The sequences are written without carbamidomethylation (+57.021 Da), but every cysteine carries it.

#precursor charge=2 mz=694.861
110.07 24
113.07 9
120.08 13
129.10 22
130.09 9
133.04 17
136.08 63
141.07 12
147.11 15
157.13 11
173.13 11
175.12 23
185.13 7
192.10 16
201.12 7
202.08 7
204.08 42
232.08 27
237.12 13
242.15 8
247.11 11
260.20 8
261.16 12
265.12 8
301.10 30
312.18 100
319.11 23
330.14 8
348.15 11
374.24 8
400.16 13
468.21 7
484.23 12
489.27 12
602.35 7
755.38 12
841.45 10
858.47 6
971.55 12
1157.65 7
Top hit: CASVIQQLDLNK [0.99]
Modified residues: only the fixed ones; Elemental formula: C58H101N17O20S; Monoisotopic mass: 1387.7129 Da; Cleavages seen: 9 of 11; Measured neutral mass: 1387.707 Da; Order not fixed by the main ion series: C1-A2
Peak annotations: [(129.10, "y1-H2O"), (130.09, "y1-NH3"), (133.04, "a1"), (147.11, "y1"), (204.08, "a2"), (232.08, "b2"), (261.16, "y2"), (301.10, "b3-H2O"), (319.11, "b3"), (374.24, "y3"), (400.16, "b4-H2O"), (489.27, "y4"), (602.35, "y5"), (841.45, "y7-NH3"), (858.47, "y7"), (971.55, "y8"), (1157.65, "y10")]

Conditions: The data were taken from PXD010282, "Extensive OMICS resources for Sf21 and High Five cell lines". Species in the dataset: Spodoptera frugiperda and Trichoplusia ni. Conditions of this sample: strain: Sf21; material: cells; extract: tryptic peptides, high pH reversed-phase prefractionated; method: MaxQuant Andromeda peak list, HCD FTMS. The peptides come from proteins digested with trypsin. Processing: isotope clusters collapsed and converted to charge 1; other peaks left as measured.